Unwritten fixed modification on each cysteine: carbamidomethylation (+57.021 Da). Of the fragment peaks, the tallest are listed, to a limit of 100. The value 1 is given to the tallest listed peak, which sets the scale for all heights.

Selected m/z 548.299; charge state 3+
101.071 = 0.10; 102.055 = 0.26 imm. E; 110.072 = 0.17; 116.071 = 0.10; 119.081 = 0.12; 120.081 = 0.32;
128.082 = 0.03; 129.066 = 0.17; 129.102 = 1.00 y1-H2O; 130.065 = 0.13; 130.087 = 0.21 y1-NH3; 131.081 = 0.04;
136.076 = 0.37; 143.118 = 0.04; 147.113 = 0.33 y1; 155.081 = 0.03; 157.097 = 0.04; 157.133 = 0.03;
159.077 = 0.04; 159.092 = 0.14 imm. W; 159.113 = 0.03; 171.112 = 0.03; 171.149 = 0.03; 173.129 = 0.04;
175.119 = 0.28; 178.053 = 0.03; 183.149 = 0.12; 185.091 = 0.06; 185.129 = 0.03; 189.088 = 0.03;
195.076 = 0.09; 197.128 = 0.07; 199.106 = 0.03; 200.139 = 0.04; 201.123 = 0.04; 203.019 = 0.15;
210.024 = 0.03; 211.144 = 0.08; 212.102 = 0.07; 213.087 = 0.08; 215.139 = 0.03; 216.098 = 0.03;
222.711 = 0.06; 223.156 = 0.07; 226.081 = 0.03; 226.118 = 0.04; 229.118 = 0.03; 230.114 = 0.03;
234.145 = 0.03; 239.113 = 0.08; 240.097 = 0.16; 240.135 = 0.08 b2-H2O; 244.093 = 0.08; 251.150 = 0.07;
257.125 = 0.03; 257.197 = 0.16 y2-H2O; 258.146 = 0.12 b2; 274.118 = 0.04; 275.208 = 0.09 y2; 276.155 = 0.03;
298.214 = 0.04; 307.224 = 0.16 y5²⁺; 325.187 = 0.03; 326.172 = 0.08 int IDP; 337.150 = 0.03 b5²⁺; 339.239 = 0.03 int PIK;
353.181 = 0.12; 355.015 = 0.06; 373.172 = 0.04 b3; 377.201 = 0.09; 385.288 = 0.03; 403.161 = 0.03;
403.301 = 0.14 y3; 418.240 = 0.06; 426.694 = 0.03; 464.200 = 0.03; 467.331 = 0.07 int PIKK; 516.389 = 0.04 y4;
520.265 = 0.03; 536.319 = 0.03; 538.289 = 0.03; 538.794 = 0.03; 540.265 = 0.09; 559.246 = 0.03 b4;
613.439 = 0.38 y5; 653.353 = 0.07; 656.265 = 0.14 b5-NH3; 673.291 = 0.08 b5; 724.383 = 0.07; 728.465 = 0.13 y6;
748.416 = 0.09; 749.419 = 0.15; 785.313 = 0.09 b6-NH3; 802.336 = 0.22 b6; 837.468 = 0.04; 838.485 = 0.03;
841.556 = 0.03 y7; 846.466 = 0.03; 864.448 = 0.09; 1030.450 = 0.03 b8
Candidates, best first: {"KEDWNEIDPIKKK": "high, 99%"}
Mods: none; Matched intensity: 44%; Bond coverage: 11 of 12; From protein: Polypeptide N-acetylgalactosaminyltransferase 2 (GALNT2, Q10471); Position in protein: 42-54; Precursor neutral mass: 1641.875 Da; Order not shown by the fragments: K1-E2
Further peaks fit a co-eluting peptide: QQLALYTEK [z=2] - b2 = 257.125 | y2 = 276.155 | y3 = 377.201 | y4 = 540.265 | y5 = 653.353 | y6 = 724.383 | y7 = 837.468

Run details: Taxon: Homo sapiens. Proteins were cut into peptides with trypsin. Fragmentation was done with HCD.